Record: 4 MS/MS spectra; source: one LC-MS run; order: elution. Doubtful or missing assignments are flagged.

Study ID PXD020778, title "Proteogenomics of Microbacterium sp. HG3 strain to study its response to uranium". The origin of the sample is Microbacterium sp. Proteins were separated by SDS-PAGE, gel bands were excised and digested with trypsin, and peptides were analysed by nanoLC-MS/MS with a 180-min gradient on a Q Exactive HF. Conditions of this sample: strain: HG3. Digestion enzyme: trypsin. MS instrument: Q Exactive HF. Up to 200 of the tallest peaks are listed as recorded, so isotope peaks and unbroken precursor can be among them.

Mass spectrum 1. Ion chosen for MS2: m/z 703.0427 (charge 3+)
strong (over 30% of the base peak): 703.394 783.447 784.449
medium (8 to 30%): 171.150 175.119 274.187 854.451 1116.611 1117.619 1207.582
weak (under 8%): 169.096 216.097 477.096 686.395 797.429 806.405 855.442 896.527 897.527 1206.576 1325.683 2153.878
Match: LRAEQQAGHGYLPAGGNVLR, 0.90
PTMs: none
Mass error: -0.9 ppm
Matched intensity: 66%
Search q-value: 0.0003
Residues the ladder does not order: L1-A7, G10-Y11, A14-L19
Matched peaks: 175.119 = y1; 686.395 = y7; 783.447 = y8; 896.527 = y9; 1116.611 = y11; 797.429 = b7; 854.451 = b8; 169.096 = int(PA); 784.449 = y8+i; 897.527 = y9+i; 1117.619 = y11+i

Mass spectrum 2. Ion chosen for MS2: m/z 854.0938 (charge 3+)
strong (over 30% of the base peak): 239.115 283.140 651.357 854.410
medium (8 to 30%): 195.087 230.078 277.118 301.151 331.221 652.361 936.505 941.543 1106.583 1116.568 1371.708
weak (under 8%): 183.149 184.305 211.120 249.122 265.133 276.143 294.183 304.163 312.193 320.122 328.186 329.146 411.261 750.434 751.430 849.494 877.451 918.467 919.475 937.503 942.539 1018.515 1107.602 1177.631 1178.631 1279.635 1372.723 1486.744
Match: GDGVFESIGVIDGHAQEVVPHLER, 0.90
PTMs: none
Mass error: -4.8 ppm
Matched intensity: 38%
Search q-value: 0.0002
Residues the ladder does not order: G1-G3, F5-I11, G13-H14, Q16-E17, P20-L22, E23-R24
Matched peaks: 304.163 = y2; 651.357 = y5; 750.434 = y6; 849.494 = y7; 1106.583 = y9; 1177.631 = y10; 1371.708 = y12; 1486.744 = y13; 1116.568 = y20^2; 230.078 = b3; 329.146 = b4; 301.151 = a4; 328.186 = int(VID); 652.361 = y5+i; 1178.631 = y10+i; 1372.723 = y12+i

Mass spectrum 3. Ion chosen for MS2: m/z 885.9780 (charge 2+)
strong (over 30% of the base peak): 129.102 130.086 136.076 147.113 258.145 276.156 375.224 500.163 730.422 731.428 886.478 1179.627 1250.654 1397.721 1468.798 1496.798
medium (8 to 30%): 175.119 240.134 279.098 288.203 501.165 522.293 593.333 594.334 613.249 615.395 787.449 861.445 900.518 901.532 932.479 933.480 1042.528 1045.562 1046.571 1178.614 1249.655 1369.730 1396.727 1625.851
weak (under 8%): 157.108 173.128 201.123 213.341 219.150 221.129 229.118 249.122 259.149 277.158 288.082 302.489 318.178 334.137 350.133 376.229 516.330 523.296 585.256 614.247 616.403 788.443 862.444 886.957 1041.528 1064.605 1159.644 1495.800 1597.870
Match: RFIVVDGLYDAFVEK, 0.99
PTMs: none
Mass error: +3.5 ppm
Matched intensity: 50%
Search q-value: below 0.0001
Residues the ladder does not order: R1-V4, Y9-D10
Matched peaks: 147.113 = y1; 276.156 = y2; 375.224 = y3; 522.293 = y4; 593.333 = y5; 1041.528 = y9; 516.330 = b4; 615.395 = b5; 730.422 = b6; 787.449 = b7; 900.518 = b8; 1178.614 = b10; 1249.655 = b11; 1396.727 = b12; 1495.800 = b13; 129.102 = y1-18; 130.086 = y1-17; 258.145 = y2-18; 1046.571 = b9-17; 201.123 = int(VE-28); 229.118 = int(VE); 279.098 = int(YD); 350.133 = int(YDA); 136.076 = imm. Y; 259.149 = y2-18+i; 277.158 = y2+i; 376.229 = y3+i; 523.296 = y4+i; 594.334 = y5+i; 616.403 = b5+i; 731.428 = b6+i

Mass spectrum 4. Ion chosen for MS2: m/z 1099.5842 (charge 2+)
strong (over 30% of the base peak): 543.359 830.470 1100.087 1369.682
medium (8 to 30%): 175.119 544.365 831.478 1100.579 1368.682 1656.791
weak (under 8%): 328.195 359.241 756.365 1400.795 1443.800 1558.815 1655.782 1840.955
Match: AGEVQRDWVVIDATDVVLGR, 0.60; or none of these, 0.40
Matched peaks: 175.119 = y1; 543.359 = y5; 830.470 = y8; 756.365 = b7; 1368.682 = b12; 1655.782 = b15; 328.195 = y3-17; 544.365 = y5+i; 831.478 = y8+i